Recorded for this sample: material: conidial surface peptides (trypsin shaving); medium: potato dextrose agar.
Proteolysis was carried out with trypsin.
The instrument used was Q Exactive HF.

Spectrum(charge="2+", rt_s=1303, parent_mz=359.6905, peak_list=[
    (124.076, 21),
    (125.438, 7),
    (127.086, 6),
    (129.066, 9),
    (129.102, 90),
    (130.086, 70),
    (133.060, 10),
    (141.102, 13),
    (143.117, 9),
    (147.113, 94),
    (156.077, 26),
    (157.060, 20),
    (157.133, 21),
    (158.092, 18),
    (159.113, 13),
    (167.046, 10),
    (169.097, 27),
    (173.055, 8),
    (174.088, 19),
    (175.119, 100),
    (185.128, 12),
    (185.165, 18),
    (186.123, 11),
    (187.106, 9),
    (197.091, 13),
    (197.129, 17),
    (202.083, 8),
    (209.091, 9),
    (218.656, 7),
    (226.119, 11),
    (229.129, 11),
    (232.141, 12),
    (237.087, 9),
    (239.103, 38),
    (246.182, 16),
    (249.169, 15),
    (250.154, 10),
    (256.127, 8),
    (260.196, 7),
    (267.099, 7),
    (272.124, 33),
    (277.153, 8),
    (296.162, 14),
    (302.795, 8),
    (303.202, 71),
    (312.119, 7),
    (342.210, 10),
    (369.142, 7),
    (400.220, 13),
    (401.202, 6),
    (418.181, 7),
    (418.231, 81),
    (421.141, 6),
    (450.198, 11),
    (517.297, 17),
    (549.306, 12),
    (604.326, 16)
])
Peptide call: NSVDGVK
Estimated confidence: 99%
Share of listed intensity explained: 46%
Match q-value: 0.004
Measured neutral mass: 717.366 Da
Explained peaks: [(129.102, "y1-H2O+"), (130.086, "y1-NH3+"), (147.113, "y1+"), (174.088, "a2+"), (202.083, "b2+"), (246.182, "y2+"), (272.124, "int. VDG"), (303.202, "y3+"), (400.220, "y4-H2O+"), (401.202, "y4-NH3+"), (418.231, "y4+"), (517.297, "y5+"), (604.326, "y6+")]